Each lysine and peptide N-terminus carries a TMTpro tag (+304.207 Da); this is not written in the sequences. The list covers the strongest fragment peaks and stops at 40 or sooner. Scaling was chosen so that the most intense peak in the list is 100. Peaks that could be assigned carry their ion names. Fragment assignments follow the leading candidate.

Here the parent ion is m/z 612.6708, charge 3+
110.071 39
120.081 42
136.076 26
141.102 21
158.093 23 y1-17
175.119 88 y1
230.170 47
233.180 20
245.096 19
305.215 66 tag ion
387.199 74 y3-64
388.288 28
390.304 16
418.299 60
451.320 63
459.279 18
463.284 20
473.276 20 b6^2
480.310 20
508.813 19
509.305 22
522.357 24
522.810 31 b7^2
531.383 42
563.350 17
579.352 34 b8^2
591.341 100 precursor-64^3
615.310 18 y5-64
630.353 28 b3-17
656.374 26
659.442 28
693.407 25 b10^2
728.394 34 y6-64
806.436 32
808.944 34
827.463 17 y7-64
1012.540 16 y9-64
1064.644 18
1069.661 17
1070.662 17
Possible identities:
* ARDINAVLIDM(+15.99)ER, probable
Modifications: oxidation on M11 | Molecular formula: C71[13C]7H135N21[15N]2O25S | Theoretical neutral mass: 1834.9896 Da | Backbone bonds with an ion: 5 of 12 | Protein's organism: Homo sapiens

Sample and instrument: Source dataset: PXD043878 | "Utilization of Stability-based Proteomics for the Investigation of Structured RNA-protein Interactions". Sample origin: Homo sapiens. The peptides result from digestion with trypsin. The instrument in this experiment was Orbitrap Exploris 480; ions were fragmented by HCD.